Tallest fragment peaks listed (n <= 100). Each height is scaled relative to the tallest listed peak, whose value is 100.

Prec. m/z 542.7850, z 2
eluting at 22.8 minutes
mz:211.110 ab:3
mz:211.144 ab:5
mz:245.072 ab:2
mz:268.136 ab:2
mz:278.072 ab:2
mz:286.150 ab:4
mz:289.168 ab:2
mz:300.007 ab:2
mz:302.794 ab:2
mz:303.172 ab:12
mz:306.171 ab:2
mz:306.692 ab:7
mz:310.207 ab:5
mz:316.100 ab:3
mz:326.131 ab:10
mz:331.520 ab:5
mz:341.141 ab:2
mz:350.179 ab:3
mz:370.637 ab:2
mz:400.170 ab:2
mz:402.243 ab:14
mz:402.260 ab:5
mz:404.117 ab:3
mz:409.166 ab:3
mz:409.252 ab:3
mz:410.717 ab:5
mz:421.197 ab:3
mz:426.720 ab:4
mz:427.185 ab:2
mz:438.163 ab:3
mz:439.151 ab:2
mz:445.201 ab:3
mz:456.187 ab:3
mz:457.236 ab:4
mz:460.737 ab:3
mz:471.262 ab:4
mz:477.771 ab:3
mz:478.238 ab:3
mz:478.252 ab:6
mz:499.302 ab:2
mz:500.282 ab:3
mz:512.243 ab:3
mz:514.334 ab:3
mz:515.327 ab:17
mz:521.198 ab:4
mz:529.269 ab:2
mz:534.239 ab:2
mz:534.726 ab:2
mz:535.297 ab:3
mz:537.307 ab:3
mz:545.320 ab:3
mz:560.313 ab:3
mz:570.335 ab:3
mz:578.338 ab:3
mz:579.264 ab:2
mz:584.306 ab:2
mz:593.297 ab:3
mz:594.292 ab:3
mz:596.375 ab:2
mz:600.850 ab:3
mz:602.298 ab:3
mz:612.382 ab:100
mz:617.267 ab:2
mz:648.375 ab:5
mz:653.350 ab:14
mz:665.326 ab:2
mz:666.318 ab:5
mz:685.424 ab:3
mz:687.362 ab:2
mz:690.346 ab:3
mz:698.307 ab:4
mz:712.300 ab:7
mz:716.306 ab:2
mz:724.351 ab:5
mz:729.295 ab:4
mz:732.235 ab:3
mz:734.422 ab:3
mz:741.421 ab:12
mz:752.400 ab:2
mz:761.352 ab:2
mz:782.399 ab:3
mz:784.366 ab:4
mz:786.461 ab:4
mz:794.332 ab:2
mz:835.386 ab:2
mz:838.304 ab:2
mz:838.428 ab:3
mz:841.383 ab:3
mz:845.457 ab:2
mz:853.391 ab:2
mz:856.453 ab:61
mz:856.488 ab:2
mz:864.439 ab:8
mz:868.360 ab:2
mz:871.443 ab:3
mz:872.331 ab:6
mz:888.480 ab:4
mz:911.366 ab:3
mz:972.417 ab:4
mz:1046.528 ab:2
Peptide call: EVDEPLVQR - very high
PTMs: none
Formula: C46H77N13O17
Calculated mass: 1083.5560 Da
Explained intensity: 49%
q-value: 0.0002
Taxon: Caulobacter vibrioides
Peak labels:
mz,ion
303.172,y2+
402.243,y3+
515.327,y4+
612.382,y5+
306.692,y5++
741.421,y6+
856.453,y7+
478.252,y8++
782.399,b7+
286.150,y2-NH3+
838.428,y7-H2O+
211.110,b2-H2O+
326.131,b3-H2O+
665.326,b6-H2O+
211.144,int(PL)

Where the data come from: The sample is from Caulobacter vibrioides NA1000. Conditions of this sample: strain: NA1000; medium: PYE. The protease here was trypsin. Tandem mass spectra were obtained on timsTOF Pro.